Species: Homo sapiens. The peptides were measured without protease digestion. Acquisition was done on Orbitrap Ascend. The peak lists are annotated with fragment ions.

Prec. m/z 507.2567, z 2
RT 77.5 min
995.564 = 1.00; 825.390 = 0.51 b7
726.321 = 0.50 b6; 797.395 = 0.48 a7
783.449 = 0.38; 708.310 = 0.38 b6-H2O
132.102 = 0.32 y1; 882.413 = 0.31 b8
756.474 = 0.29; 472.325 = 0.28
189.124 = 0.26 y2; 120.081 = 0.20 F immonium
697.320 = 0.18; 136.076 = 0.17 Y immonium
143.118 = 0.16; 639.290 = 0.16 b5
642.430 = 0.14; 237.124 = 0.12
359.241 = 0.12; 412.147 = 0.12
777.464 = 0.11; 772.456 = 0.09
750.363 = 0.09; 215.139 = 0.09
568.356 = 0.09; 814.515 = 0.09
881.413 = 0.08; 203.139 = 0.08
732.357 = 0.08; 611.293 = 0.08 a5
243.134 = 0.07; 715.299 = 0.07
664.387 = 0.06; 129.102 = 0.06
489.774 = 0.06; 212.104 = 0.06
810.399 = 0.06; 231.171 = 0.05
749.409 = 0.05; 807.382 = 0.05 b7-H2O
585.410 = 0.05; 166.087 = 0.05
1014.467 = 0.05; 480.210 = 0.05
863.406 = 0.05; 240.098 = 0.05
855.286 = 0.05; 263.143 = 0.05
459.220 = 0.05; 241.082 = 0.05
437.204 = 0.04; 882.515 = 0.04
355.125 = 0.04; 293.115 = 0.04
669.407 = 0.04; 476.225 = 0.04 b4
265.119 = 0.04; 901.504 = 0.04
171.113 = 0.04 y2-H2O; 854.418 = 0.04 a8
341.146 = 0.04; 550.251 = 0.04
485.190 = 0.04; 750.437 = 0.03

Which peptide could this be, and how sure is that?
RDFGYSVGL
Match confidence: 0.99
Another precursor seems to contribute: QENGLLRAL [z=2] - 203.139 (y2), 359.241 (y3), 472.325 (y4), 585.410 (y5), 642.430 (y6), 756.474 (y7)